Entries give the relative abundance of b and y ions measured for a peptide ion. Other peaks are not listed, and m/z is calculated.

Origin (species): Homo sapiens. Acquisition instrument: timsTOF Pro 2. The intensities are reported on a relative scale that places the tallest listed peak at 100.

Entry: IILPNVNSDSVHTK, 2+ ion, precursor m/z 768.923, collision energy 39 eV
(385.219,100) = y3+,
(1197.586,92) = y11+,
(686.347,82) = y6+,
(1100.533,82) = y10+,
(887.422,81) = y8+

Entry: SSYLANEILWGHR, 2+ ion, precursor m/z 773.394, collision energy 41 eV
(781.447,100) = y6+,
(338.135,58) = b3+,
(910.489,49) = y7+,
(369.199,48) = y3+,
(451.219,42) = b4+,
(522.256,40) = b5+,
(1095.569,35) = y9+,
(1024.532,28) = y8+,
(668.363,27) = y5+,
(1208.653,20) = y10+,
(765.341,15) = b7+

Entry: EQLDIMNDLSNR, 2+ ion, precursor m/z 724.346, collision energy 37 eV
(1077.499,100) = y9+,
(376.194,57) = y3+,
(849.388,48) = y7+,
(604.305,42) = y5+,
(962.472,37) = y8+,
(486.219,29) = b4+

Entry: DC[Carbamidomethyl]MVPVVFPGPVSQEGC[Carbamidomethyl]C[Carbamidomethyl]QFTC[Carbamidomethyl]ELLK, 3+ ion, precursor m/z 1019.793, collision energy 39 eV
(1129.008,100) = y19++,
(1038.529,89) = y8+,
(506.174,85) = b4+,
(702.295,79) = b6+,
(1178.542,78) = y20++,
(763.402,67) = y6+,
(948.432,58) = b8+,
(407.105,55) = b3+,
(801.363,43) = b7+,
(1276.603,41) = y22++,
(910.470,39) = y7+,
(1055.474,39) = y18++,
(662.354,35) = y5+,
(1102.506,32) = b10+,
(1544.654,22) = y12+

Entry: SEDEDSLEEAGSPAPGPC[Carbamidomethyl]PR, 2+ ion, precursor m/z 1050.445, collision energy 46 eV
(683.329,100) = y6+,
(995.473,95) = y10+,
(332.109,62) = b3+,
(938.451,58) = y9+,
(776.294,43) = b7+,
(1034.380,42) = b9+,
(1066.510,36) = y11+,
(851.419,34) = y8+,
(529.255,31) = y4+,
(461.151,31) = b4+,
(576.178,29) = b5+,
(905.337,25) = b8+,
(754.366,24) = y7+,
(1195.552,24) = y12+,
(1105.417,22) = b10+,
(1249.470,19) = b12+,
(1162.438,17) = b11+,
(663.210,14) = b6+,
(1324.595,12) = y13+,
(586.277,11) = y5+,
(1417.560,6) = b14+

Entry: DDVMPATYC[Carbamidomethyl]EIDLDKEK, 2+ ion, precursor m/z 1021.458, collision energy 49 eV
(893.371,100) = b8+,
(519.277,88) = y4+,
(747.388,69) = y6+,
(730.308,65) = b7+,
(404.250,58) = y3+,
(276.155,58) = y2+,
(989.515,56) = y8+,
(629.260,55) = b6+,
(632.361,50) = y5+,
(1581.746,44) = y13+,
(860.472,43) = y7+,
(330.130,42) = b3+,
(558.223,38) = b5+,
(1312.609,36) = y10+,
(1149.546,32) = y9+,
(461.170,31) = b4+

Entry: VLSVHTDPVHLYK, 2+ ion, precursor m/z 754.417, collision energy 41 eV
(752.394,100) = b7+,
(536.319,80) = b5+,
(310.176,65) = y2+,
(871.467,57) = y7+,
(560.319,48) = y4+,
(1109.574,46) = y9+,
(972.515,43) = y8+,
(849.446,35) = b8+,
(948.515,24) = b9+,
(756.440,13) = y6+,
(1085.574,6) = b10+

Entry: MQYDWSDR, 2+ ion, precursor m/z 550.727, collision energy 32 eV
(841.348,100) = y6+,
(969.406,46) = y7+,
(678.284,40) = y5+,
(423.170,39) = b3+,
(377.178,33) = y3+,
(260.106,23) = b2+,
(563.257,23) = y4+,
(538.197,16) = b4+

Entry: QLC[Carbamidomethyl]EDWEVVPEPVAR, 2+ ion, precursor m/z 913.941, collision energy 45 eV
(668.373,100) = y6+,
(442.277,77) = y4+,
(1181.631,56) = y10+,
(866.509,52) = y8+,
(767.441,37) = y7+,
(832.329,33) = b6+,
(402.181,33) = b3+,
(646.250,32) = b5+,
(1296.658,30) = y11+,
(571.320,28) = y5+,
(1060.440,28) = b8+,
(995.552,27) = y9+,
(1159.509,26) = b9+,
(961.372,18) = b7+,
(1425.701,14) = y12+,
(1585.732,4) = y13+

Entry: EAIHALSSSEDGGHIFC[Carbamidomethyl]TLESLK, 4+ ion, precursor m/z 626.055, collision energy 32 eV
(997.502,100) = y8+,
(627.784,93) = b13++,
(681.348,83) = y12++,
(850.434,75) = y7+,
(738.861,63) = y13++,
(1110.586,63) = y9+,
(635.351,61) = b6+,
(513.249,60) = b10++,
(896.447,55) = b9+,
(809.415,35) = b8+,
(451.230,33) = b4+

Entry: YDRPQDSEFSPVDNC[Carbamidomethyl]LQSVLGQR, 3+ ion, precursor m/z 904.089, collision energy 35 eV
(587.803,100) = y10++,
(572.352,81) = y5+,
(786.894,68) = y14++,
(787.442,65) = y7+,
(768.834,64) = b13++,
(496.209,63) = b8++,
(360.199,63) = y3+,
(659.383,59) = y6+,
(694.851,58) = y12++,
(743.378,54) = y13++,
(613.260,51) = b10++,
(1176.034,51) = b20++,
(1069.958,48) = b18++,
(473.283,44) = y4+,
(711.320,43) = b12++,
(775.337,43) = b6+,
(1060.557,41) = y9+,
(905.870,40) = b15++,
(1138.480,33) = b9+,
(1225.512,30) = b10+,
(1026.442,30) = b17++,
(1289.627,25) = y11+,
(1174.600,21) = y10+,
(900.526,21) = y8+,
(1421.633,4) = b12+